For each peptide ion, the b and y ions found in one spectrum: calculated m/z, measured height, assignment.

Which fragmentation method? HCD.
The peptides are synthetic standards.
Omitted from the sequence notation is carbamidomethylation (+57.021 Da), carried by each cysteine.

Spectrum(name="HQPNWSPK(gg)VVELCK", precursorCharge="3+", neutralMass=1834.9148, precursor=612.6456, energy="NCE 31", mz_values=[147.11, 266.12, 307.14, 332.15, 420.23, 477.22, 495.28, 543.80, 549.27, 587.32, 648.34, 663.30, 747.41, 750.33, 785.91, 845.41, 989.54, 1086.60, 1173.63], intensity_values=[14, 59, 22, 3, 13, 23, 2, 100, 16, 10, 30, 22, 35, 31, 8, 2, 7, 38, 4], assignment=["y1", "b2", "y2", "b5^2+", "y3", "b4", "y7^2+", "y8^2+", "y4", "y9^2+", "y5", "b5", "y6", "b6", "y12^2+", "b13^2+", "y7", "y8", "y9"])

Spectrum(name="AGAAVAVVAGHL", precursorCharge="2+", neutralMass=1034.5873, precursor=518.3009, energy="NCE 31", mz_values=[129.07, 132.10, 200.10, 269.16, 271.14, 326.18, 370.21, 383.23, 397.22, 441.25, 496.29, 540.31, 595.36, 639.38, 666.39, 765.46, 836.50, 907.54, 964.56], intensity_values=[11, 5, 55, 25, 71, 26, 27, 1, 33, 17, 37, 6, 40, 3, 100, 41, 15, 3, 2], assignment=["b2", "y1", "b3", "y2", "b4", "y3", "b5", "y8^2+", "y4", "b6", "y5", "b7", "y6", "b8", "y7", "y8", "y9", "y10", "y11"])

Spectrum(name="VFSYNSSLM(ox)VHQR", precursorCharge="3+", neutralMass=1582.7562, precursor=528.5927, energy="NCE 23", mz_values=[247.14, 303.18, 334.18, 440.24, 443.73, 487.25, 539.30, 544.27, 625.80, 669.32, 686.34, 742.85], intensity_values=[19, 2, 3, 2, 1, 3, 1, 10, 11, 100, 2, 19], assignment=["b2", "y2", "b3", "y3", "y7^2+", "y8^2+", "y4", "y9^2+", "y10^2+", "y11^2+", "y5", "y12^2+"])

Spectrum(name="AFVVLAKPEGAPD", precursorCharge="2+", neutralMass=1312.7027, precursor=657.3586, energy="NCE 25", mz_values=[219.11, 231.10, 302.13, 318.18, 417.25, 530.33, 548.31, 585.25, 601.37, 713.35, 784.38, 897.47, 996.54, 1012.58, 1083.62, 1095.60], intensity_values=[28, 100, 2, 34, 17, 9, 1, 10, 8, 10, 22, 21, 17, 1, 20, 5], assignment=["b2", "y2", "y3", "b3", "b4", "b5", "y11^2+", "y6", "b6", "y7", "y8", "y9", "y10", "b10", "b11", "y11"])